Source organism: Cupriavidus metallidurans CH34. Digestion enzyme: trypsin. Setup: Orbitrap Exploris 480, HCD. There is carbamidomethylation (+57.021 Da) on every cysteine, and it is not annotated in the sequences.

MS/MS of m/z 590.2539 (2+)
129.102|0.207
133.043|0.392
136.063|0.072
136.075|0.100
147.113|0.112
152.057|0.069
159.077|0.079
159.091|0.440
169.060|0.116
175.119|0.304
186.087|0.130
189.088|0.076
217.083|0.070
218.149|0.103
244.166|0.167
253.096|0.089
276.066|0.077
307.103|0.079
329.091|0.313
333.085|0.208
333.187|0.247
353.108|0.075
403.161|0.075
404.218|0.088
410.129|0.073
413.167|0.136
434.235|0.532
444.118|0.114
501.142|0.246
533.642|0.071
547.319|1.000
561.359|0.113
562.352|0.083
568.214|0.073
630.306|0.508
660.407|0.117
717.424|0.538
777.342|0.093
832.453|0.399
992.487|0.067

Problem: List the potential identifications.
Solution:
  SEWM[Oxidation]PEADAK (secure, 99%)

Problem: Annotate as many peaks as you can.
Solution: y1-H2O (129.102) | y1 (147.113) | imm. W (159.091) | a2 (189.088) | b2 (217.083) | y2 (218.149) | b3 (403.161) | y4 (404.218) | y6 (630.306) | y7 (777.342)
Likely also present: EGCDGIITSAR/2 at m/z 589.78, with y1 (175.119) | y3 (333.187) | y4 (434.235) | y5 (547.319) | y6 (660.407) | y7 (717.424) | y8 (832.453) | y9 (992.487)